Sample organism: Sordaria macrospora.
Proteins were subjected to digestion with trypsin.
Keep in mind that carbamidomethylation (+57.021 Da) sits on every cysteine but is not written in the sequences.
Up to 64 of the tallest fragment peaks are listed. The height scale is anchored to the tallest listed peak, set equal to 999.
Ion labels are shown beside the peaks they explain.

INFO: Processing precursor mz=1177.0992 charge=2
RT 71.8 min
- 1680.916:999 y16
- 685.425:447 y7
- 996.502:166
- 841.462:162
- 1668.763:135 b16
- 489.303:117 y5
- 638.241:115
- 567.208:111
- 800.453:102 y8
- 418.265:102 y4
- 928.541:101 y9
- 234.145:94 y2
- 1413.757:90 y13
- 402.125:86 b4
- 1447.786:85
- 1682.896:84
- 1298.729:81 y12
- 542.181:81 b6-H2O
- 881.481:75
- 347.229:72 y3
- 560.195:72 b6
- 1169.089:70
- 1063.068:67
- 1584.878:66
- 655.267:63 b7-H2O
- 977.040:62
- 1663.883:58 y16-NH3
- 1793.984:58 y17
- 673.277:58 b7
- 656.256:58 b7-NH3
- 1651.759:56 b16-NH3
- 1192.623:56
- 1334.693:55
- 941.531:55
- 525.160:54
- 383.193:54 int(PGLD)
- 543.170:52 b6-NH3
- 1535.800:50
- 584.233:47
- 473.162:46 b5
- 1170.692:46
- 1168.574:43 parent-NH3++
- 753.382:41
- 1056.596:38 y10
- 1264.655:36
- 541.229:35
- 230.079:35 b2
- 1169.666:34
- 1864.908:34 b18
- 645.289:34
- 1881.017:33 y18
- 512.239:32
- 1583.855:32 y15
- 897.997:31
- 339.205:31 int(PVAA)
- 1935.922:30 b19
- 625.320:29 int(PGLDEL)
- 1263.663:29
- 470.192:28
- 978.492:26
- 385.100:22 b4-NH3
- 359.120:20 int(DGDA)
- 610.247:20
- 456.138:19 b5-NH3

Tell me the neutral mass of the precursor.
Applying (m/z − 1.00728) × 2 yields 2352.184 Da.

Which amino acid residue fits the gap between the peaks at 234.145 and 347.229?
Taking the difference yields 113.084, in agreement with leucine or isoleucine (L/I), residue mass 113.084.

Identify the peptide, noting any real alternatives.
NDGDASLPGLDELQKDPVAALSK (confident)